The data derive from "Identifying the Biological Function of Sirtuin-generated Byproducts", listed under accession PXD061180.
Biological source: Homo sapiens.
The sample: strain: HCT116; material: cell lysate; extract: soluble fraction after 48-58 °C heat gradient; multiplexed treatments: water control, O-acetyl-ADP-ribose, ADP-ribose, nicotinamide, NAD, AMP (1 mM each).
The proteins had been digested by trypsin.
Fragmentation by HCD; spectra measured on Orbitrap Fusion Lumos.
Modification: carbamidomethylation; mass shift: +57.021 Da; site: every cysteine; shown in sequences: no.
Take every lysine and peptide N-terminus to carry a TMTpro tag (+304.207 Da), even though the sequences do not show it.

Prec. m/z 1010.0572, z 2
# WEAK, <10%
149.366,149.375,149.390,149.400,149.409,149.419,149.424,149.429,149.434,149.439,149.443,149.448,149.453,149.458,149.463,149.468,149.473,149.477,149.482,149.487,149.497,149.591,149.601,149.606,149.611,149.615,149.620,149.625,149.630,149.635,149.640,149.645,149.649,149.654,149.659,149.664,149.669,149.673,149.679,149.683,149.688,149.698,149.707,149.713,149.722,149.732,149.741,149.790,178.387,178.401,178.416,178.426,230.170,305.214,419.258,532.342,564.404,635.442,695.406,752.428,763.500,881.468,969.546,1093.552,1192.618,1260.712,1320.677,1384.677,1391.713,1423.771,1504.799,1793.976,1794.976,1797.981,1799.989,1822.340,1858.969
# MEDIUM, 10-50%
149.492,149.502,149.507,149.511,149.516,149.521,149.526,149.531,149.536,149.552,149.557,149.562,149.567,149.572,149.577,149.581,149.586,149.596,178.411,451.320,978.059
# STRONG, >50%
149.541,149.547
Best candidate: NLYGEEM[Oxidation]VQALK
Probability: 0.90
Mods: oxidation on M7; Calculated monoisotopic mass: 2018.1004 Da; Matched intensity: 12%; Bonds covered: 9 of 11; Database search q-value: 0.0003; Protein match: Glutathione synthetase (GSS, P48637); Protein positions: 373-384; Protein's organism: Homo sapiens; Observed mass: 2018.100 Da
What each peak is: 305.21 -> tag ion | 419.26 -> b1 | 451.32 -> y1 | 532.34 -> b2 | 564.40 -> y2 | 635.44 -> y3 | 695.41 -> b3 | 752.43 -> b4 | 763.50 -> y4 | 881.47 -> b5 | 978.06 -> p-CH4SO^2+ | 1093.55 -> b7-CH4SO | 1192.62 -> b8-CH4SO | 1260.71 -> y9-CH4SO | 1320.68 -> b9-CH4SO | 1384.68 -> b9 | 1391.71 -> b10-CH4SO | 1423.77 -> y10-CH4SO | 1504.80 -> b11-CH4SO